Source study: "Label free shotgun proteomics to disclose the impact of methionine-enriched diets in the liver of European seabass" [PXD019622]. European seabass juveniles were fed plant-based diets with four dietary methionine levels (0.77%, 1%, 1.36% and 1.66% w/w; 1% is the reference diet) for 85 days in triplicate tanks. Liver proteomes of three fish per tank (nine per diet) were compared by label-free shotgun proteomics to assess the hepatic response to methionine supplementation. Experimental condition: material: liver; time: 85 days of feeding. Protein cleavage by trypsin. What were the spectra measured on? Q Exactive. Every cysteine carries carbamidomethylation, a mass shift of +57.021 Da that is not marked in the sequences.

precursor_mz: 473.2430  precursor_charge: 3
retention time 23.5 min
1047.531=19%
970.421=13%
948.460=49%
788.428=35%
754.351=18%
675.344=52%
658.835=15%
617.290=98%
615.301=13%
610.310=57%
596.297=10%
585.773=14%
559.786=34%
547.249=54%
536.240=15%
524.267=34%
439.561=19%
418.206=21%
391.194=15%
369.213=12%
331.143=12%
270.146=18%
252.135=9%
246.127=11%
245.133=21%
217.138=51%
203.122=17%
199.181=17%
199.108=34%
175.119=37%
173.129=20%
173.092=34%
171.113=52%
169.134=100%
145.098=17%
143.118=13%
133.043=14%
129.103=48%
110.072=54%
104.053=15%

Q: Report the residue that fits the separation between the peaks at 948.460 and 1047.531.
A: The step is 99.071; valine (V) has residue mass 99.068 and matches it.

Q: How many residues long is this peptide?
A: The peptide is 12 residues long.

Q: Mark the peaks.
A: 133.043 = imm. C(cam) | 145.098 = internal TA-CO | 171.113 = a2 | 173.092 = internal TA | 175.119 = y1 | 199.108 = b2 | 252.135 = internal PTA-H2O | 270.146 = internal PTA | 331.143 = internal AVC | 369.213 = internal PTAV | 418.206 = y3 | 439.561 = y11+++ | 524.267 = y8++ | 547.249 = y4 | 559.786 = y9++ | 610.310 = y10++ | 658.835 = y11++ | 675.344 = y5 | 788.428 = y6 | 948.460 = y7 | 1047.531 = y8

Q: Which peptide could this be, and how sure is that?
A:
1. TPTAVCLKENER [99%]
Probably mixed in: LMVTSEHPESER/3 at m/z 472.23, with 245.133 = b2 | 391.194 = y3 | 617.290 = y5 | 754.351 = y6 | 970.421 = y8